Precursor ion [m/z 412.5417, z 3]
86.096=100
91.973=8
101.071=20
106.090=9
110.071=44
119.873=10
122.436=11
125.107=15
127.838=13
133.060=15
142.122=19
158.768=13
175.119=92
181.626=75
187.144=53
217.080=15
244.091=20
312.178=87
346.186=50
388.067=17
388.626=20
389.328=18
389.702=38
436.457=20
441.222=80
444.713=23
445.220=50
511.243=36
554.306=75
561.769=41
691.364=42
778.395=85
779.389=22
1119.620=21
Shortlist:
- LTDQSHIEHR [99%]
Mods: none | Explained intensity: 71% | Stretches of unproven order: D3-Q4
Peak identities: Imm-L/I (86.096) | Imm-Q (101.071) | Imm-H (110.071) | y1 (175.119) | a2 (187.144) | y2 (312.178) | y5++ (346.186) | y6++ (389.702) | y3 (441.222) | y7-NH3++ (445.220) | y8++ (511.243) | y4 (554.306) | y9++ (561.769) | y5 (691.364) | y6 (778.395)

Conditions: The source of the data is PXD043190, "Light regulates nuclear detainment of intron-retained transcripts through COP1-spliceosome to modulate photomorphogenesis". Source species: Arabidopsis thaliana. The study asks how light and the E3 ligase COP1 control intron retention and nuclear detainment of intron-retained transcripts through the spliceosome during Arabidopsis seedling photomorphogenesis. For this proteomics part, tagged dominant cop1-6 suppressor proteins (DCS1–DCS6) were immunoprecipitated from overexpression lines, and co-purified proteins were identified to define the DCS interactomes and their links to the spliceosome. The sample: genotype: DCS2 overexpression (YFP tag); treatment: immunoprecipitation bait DCS2 (YFP tag). enzyme=trypsin. Fragment spectra were generated by HCD and measured on Orbitrap Fusion.